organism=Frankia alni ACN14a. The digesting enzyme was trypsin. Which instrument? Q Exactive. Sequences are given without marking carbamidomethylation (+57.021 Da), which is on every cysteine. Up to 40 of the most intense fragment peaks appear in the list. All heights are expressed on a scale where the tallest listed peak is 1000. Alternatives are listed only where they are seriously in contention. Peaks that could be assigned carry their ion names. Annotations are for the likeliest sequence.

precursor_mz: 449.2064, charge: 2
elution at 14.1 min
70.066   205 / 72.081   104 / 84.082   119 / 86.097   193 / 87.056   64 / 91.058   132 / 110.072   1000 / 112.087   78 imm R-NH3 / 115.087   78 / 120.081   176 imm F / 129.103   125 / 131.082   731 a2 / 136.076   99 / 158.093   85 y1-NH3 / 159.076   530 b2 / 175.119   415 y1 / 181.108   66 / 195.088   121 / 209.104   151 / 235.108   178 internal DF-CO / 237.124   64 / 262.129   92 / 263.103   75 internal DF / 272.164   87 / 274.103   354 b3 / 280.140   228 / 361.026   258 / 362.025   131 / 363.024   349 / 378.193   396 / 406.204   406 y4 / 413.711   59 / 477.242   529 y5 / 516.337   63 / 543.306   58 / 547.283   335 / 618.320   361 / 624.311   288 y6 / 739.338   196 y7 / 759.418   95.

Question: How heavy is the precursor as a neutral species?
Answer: 896.398 Da. Working: subtract the proton mass 1.00728 from the m/z, then multiply by 2.

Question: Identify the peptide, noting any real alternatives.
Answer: SADFAGSSR
How sure: high